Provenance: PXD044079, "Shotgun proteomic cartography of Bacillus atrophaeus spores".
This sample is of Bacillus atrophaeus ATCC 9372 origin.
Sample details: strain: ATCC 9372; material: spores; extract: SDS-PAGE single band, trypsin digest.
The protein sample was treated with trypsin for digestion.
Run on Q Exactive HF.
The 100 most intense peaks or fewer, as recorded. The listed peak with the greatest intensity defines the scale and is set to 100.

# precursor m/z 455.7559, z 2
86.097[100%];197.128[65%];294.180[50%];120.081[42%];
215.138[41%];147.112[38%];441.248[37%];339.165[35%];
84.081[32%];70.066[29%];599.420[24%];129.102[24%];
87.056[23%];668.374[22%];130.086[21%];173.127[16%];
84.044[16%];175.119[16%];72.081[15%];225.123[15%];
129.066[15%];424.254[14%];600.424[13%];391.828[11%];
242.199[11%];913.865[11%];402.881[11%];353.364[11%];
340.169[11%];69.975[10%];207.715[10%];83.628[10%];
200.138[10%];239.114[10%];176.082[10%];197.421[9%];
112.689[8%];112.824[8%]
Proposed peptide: EINIFFK (0.95)
Theoretical neutral mass: 909.4960 Da | Precursor mass error: +1.4 ppm | Bonds covered: 4 of 6 | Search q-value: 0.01 | Source protein: Nucleoside diphosphate kinase (ndk, A0ABM5LXW5) | Species: Bacillus atrophaeus | Neutral mass: 909.497 Da | Residues whose order the peaks leave open: E1-I2, N3-I4
Ions assigned:
* 147.112 = y1+ +K
* 294.180 = y2+ +F
* 441.248 = y3+ +F
* 668.374 = y5+ +NI
* 129.102 = y1-H2O+
* 130.086 = y1-NH3+
* 225.123 = b2-H2O+
* 339.165 = b3-H2O+
* 215.138 = a2+
* 84.044 = imm E-H2O
* 84.081 = imm K-NH3
* 86.097 = imm L/I
* 87.056 = imm N
* 120.081 = imm F
* 340.169 = b3-H2O+ isotope